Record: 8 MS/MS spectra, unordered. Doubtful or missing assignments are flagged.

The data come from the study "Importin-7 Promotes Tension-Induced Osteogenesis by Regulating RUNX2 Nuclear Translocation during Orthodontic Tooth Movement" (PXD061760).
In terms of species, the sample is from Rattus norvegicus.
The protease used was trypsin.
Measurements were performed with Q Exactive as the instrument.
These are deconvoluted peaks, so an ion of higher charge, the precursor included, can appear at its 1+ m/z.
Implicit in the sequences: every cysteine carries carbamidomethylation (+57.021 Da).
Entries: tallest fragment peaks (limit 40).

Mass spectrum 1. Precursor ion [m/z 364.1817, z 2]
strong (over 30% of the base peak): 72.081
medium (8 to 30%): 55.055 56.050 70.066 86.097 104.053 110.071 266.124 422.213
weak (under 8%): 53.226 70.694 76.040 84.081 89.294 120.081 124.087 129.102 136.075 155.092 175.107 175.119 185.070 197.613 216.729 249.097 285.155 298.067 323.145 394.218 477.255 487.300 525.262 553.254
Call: HQGVMVG
Match probability: 95%
PTMs: none
Precursor error: +0.8 ppm
Stretches of unproven order: H1-Q2
Fragment ions:
72.081	Imm-V
422.213	b4
104.053	Imm-M
110.071	Imm-H
266.124	b2
175.107	y2
394.218	a4
553.254	b5
323.145	b3
285.155	int QGV
76.040	y1
525.262	a5
249.097	b2-NH3

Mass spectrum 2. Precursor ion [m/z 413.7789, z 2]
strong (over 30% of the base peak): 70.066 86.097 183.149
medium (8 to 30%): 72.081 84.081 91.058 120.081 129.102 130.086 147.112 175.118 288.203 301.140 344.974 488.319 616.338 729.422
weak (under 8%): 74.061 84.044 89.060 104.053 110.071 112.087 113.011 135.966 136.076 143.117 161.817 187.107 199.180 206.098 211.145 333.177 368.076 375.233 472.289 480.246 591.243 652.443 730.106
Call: PIKSILR
Match probability: 55%
Fragment ions:
70.066	Imm-P
86.097	Imm-L/I
183.149	a2
84.081	Imm-K-NH3
175.118	y1
488.319	y4
288.203	y2
211.145	b2
652.443	b6
112.087	Imm-R-NH3

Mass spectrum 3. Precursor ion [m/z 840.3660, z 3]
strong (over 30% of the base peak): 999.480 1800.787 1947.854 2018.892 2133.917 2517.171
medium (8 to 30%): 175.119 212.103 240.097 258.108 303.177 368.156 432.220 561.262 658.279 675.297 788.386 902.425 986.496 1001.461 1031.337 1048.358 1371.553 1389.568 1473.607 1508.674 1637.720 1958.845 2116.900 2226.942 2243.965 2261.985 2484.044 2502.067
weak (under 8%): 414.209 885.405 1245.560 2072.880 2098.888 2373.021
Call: DQQS[+79.9663]AFYEILNMPNLNEEQR
Match probability: 75%
Alternative assignments: DQQSAFY[+79.9663]EILNMPNLNEEQR (5%)
Fragment ions for the first candidate:
999.480	y8
303.177	y2
1371.553	b11-H2O
788.386	y6
175.119	y1
902.425	y7
675.297	y5
432.220	y3
561.262	y4
1031.337	b8-H2O
1389.568	b11
658.279	y5-NH3
1958.845	b16
414.209	y3-H2O
885.405	y7-NH3

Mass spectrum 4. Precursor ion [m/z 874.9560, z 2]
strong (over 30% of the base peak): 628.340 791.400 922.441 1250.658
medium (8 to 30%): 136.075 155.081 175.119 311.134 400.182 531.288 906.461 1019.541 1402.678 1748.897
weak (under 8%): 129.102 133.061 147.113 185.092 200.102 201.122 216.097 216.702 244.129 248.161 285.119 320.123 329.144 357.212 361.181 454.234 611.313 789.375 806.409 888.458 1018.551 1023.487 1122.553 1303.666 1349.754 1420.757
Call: EAQAVPATLQELEVTK + a sodium ion in place of a proton (+21.982 Da) (site open)
Match probability: 40%
Fragment ions:
1250.658	y11
1748.897	precursor
400.182	b4
311.134	b3-H2O
1402.678	b13
129.102	y1-H2O
329.144	b3
248.161	y2
1420.757	y13
147.113	y1

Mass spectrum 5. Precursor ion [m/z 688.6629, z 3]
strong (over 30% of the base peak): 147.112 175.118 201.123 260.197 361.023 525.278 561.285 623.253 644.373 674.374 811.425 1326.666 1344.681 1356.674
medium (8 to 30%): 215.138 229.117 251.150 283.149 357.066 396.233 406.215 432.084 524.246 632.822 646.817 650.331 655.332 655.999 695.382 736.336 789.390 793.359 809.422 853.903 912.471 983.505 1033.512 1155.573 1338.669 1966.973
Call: RGS[+79.9663]LELGNSSATHLGDELK
Match probability: 98%
PTMs: phosphorylation on S3
Precursor error: -0.8 ppm
Stretches of unproven order: R1-E5, N8-S10, G15-E17
Fragment ions:
147.112	y1
674.374	y6
260.197	y2
561.285	y5
623.253	b5
811.425	y7
525.278	b5-H3PO4
853.903	b17-H3PO4++
912.471	y8
736.336	b6
283.149	b3-H3PO4
789.390	b16-H3PO4++
406.215	y7++
809.422	b8-H3PO4
646.817	b13-H3PO4++
251.150	int HL
695.382	b7-H3PO4
1155.573	b12-H3PO4
793.359	b7
396.233	b4-H3PO4
983.505	y9
655.999	precursor-H3PO4+++

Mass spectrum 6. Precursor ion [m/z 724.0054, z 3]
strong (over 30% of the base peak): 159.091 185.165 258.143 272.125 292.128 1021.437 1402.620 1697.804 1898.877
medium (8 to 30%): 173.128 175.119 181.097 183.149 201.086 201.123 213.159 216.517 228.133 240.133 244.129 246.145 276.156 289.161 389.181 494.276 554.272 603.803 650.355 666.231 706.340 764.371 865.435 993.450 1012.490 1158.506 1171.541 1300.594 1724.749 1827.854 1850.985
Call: GDVAEGDLIEHFSQFGAVEK and a sodium ion in place of a proton (+21.982 Da), position not fixed by the fragments
Match probability: 40%
Fragment ions:
1021.437	b10
272.125	b3
1898.877	y17
258.143	y2-H2O
865.435	y8
1158.506	b11
1827.854	y16
1724.749	b16
993.450	a10
666.231	b7
244.129	a3
276.156	y2
1012.490	y9
650.355	y6
228.133	int GAV

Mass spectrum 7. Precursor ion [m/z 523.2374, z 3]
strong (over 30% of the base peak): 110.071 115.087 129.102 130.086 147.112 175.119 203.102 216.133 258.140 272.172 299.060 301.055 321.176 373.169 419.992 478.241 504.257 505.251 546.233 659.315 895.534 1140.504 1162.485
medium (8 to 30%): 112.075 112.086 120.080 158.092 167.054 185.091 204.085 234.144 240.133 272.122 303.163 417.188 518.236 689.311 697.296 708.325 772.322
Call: RMEELHSQEMQK plus a sodium ion in place of a proton (+21.982 Da), site not determined
Match probability: 90%
Fragment ions:
110.071	Imm-H
129.102	y1-H2O
546.233	b4
147.112	y1
258.140	y2-NH3
130.086	y1-NH3
659.315	b5
1162.485	b9
772.322	y6
417.188	b3
518.236	a4
112.086	Imm-R-NH3
697.296	y11-H2O++

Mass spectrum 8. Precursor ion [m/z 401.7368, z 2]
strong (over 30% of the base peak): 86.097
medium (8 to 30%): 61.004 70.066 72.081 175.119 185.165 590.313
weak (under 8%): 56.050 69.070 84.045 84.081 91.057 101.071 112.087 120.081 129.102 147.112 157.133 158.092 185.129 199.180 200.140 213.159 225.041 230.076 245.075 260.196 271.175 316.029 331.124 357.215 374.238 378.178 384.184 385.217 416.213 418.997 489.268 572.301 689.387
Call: IVTN[+0.9840]NLK
Match probability: 98%
PTMs: deamidation on N4
Precursor error: -0.7 ppm
Stretches of unproven order: none
Fragment ions:
86.097	Imm-L/I
185.165	a2
72.081	Imm-V
590.313	y5
84.081	Imm-K-NH3
129.102	y1-H2O
331.124	int TN[+0.9840]N
147.112	y1
213.159	b2
374.238	y3
230.076	int N[+0.9840]N
260.196	y2
489.268	y4
689.387	y6
357.215	y3-NH3
572.301	y5-H2O